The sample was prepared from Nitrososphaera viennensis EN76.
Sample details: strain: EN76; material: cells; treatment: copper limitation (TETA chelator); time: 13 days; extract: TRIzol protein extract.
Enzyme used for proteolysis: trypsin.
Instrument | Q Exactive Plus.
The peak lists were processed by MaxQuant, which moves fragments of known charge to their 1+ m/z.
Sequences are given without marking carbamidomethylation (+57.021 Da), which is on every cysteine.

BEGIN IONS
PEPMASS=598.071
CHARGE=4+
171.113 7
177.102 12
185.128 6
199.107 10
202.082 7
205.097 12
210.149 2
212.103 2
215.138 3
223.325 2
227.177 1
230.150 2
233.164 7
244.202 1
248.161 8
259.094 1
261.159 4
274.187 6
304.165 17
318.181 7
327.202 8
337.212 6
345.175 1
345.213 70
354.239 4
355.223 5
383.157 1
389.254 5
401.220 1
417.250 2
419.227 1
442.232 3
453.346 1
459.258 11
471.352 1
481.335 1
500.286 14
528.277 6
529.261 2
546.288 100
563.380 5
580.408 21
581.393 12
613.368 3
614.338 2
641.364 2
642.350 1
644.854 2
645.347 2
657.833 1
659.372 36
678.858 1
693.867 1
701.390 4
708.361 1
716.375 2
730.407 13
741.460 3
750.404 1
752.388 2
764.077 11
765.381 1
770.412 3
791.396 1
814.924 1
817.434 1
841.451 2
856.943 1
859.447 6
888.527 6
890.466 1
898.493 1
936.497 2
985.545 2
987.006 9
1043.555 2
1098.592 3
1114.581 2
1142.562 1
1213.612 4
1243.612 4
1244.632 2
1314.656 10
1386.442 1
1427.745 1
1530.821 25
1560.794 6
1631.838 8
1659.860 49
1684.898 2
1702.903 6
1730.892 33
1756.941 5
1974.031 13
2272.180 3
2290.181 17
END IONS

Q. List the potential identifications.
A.
1) VGFLTDKELREIEEAISNPTK, probability 99%

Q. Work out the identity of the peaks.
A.
- y2, 248.16
- y3, 345.21
- y4, 459.26
- y5, 546.29
- y6, 659.37
- y7, 730.41
- y8, 859.45
- y12(2+), 693.87
- y13(2+), 750.40
- y14(2+), 814.92
- y15, 1756.94
- y16(2+), 936.50
- y17(2+), 987.01
- y18(2+), 1043.56
- y20, 2290.18
- y20(3+), 764.08
- b3, 304.17
- b4, 417.25
- b8, 890.47
- b11(2+), 644.85
- b12(2+), 701.39
- b13, 1530.82
- b14, 1659.86
- b15, 1730.89
- y2-H2O, 230.15
- y3-H2O, 327.20
- y4-NH3, 442.23
- y5-H2O, 528.28
- y5-NH3, 529.26
- y6-H2O, 641.36
- y6-NH3, 642.35
- y8-H2O, 841.45
- y11-NH3, 1213.61
- y20-H2O, 2272.18
- b5-H2O, 500.29
- b9-H2O, 985.55
- b15-H2O(2+), 856.94
- a4, 389.25
- a15, 1702.90
- internal PT-CO, 171.11
- internal GF-CO, 177.10
- internal AI, 185.13
- internal PT, 199.11
- internal SN, 202.08
- internal GF, 205.10
- internal NP, 212.10
- internal LT, 215.14
- internal FL-CO, 233.16
- internal EE, 259.09
- internal FL, 261.16
- internal GFL, 318.18
- internal TDK, 345.18
- internal GFLT, 419.23